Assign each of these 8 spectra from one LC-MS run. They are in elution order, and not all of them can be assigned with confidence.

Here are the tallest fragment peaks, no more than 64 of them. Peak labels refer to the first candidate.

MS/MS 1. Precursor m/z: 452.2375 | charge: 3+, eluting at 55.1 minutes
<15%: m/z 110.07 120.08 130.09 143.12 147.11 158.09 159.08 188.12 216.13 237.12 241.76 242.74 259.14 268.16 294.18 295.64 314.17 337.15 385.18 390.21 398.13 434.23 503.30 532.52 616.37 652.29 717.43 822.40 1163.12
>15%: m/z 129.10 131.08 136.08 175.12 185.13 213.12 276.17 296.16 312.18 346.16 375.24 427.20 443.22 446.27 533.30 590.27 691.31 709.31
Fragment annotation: y1 +R 175.12; y2 +T 276.17; y3 +V 375.24; y3²⁺ 188.12; y4 +A 446.27; y5 +S 533.30; b2 +SK 216.13; b6 652.29; b8 +GL 822.40; y1-NH3 158.09; y2-NH3 259.14; b7-H2O 691.31; b7-H2O²⁺ 346.16; internal SA-CO 131.08; internal SA 159.08; imm(Y) 136.08
Peptide: SKYEGSGLSAVTR (very high, 98%)
Modifications: none
Share of listed intensity explained: 47%
Taxon: Saccharomyces cerevisiae

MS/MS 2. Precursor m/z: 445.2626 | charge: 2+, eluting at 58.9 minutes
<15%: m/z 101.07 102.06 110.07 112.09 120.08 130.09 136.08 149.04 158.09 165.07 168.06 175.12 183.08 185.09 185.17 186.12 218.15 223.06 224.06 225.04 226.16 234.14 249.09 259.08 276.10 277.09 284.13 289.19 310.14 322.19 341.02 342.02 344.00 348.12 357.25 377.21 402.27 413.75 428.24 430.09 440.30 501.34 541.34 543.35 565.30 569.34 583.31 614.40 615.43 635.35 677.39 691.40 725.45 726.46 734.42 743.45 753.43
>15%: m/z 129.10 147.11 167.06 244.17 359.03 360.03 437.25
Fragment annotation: none made
Peptide: unassigned

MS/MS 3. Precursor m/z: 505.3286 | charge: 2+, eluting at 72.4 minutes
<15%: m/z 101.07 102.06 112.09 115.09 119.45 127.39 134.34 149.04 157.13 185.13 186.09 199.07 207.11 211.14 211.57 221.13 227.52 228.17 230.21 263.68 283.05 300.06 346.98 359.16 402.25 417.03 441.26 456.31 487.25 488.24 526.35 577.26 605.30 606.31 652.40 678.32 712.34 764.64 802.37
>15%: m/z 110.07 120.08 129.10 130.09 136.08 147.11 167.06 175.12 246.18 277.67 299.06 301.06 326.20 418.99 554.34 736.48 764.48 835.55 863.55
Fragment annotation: y1 +K 147.11; y2 +V 246.18; y4 +PI 456.31; b4 441.26; b4²⁺ 221.13; b5 +L 554.34; b5²⁺ 277.67; b6²⁺ +P 326.20; b7 +I 764.48; b8 +V 863.55; y1-H2O 129.10; y1-NH3 130.09; y2-H2O 228.17; a5 526.35; a7 736.48; a8 835.55; imm(R-NH3) 112.09
Peptide: RLNGLPIVK (moderate, 75%) or anything else (very low, 25%)

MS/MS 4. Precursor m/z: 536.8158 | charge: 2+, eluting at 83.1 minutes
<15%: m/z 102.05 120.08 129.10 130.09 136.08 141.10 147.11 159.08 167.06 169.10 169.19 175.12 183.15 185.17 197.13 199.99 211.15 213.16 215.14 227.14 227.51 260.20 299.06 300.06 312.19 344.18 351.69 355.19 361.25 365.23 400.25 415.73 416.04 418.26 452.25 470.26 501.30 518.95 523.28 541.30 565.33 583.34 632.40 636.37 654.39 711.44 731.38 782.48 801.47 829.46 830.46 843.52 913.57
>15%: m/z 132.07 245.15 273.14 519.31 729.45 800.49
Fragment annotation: none made
Peptide: not identified

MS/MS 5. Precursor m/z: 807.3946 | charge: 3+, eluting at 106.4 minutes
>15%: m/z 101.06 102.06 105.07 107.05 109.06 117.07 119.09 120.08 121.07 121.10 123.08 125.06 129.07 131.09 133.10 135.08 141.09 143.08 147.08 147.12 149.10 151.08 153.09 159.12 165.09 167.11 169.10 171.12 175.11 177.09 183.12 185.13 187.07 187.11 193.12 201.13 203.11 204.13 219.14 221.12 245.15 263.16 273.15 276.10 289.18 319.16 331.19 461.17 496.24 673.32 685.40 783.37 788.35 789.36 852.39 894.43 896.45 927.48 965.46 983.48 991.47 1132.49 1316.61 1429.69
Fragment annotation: none made
Peptide: not identified

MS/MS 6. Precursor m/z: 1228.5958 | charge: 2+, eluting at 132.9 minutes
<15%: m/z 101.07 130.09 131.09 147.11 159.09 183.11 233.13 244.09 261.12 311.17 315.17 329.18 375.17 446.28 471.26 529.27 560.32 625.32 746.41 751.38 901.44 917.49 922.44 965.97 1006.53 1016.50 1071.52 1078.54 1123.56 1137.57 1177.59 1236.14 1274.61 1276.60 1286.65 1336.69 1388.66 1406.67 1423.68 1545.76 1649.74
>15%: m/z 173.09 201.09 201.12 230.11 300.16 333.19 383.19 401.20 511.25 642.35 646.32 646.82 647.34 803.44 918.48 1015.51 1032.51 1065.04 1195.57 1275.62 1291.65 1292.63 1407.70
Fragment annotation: none made
Peptide: not identified

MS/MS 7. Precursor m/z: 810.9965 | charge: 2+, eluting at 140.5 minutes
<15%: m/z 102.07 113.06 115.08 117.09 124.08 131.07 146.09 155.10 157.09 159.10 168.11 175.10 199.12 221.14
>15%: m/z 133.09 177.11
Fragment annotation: none made
Peptide: no confident match

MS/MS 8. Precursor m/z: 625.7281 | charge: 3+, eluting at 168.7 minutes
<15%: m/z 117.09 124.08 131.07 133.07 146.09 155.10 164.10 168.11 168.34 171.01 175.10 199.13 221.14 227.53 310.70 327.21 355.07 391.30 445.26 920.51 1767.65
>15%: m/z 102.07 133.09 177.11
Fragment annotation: none made
Peptide: unassigned

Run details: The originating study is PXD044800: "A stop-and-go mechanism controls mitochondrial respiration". The sample originates from Saccharomyces cerevisiae. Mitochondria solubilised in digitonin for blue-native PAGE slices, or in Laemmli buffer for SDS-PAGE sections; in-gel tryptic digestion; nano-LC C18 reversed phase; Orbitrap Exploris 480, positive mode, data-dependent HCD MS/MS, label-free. Digestion: trypsin. The instrument used was Orbitrap Exploris 480.